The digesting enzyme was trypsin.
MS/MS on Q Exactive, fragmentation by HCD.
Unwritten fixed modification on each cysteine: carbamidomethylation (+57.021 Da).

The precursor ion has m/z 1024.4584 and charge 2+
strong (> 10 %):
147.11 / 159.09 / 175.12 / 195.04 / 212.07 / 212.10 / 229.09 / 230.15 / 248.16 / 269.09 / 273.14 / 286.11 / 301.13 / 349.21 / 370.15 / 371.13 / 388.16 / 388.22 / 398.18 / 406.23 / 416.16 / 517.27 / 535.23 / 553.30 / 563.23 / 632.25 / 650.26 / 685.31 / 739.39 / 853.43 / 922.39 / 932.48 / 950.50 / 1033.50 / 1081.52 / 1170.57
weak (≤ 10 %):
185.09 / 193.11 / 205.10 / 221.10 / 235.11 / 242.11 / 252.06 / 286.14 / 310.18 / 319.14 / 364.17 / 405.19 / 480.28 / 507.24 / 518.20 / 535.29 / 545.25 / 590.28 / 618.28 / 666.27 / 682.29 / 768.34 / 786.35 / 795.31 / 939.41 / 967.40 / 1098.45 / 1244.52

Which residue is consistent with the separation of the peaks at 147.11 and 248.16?
They sit 101.05 apart, and that matches threonine (T) (residue mass 101.05).

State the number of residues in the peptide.
17 residues long.

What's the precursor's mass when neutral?
The expression (m/z − 1.00728) × 2 evaluates to 2046.902 Da.

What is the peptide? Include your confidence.
NNGFFSYHMPNWFGTTK
Conf.: 90%

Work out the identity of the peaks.
147.11 [y1], 159.09 [imm(W)], 205.10 [internal GF], 212.07 [b2-NH3], 212.10 [internal PN], 229.09 [b2], 230.15 [y2-H2O], 248.16 [y2], 269.09 [b3-NH3], 273.14 [internal YH-CO], 286.11 [b3], 301.13 [internal YH], 319.14 [internal NGF], 349.21 [y3], 370.15 [internal SYH-H2O], 388.16 [internal SYH], 388.22 [y4-H2O], 398.18 [internal PNW], 406.23 [y4], 416.16 [b4-NH3], 535.29 [y5-H2O], 545.25 [internal PNWF], 553.30 [y5], 563.23 [b5-NH3], 650.26 [b6-NH3], 739.39 [y6], 853.43 [y7], 939.41 [a8], 967.40 [b8], 1081.52 [y9], 1098.45 [b9]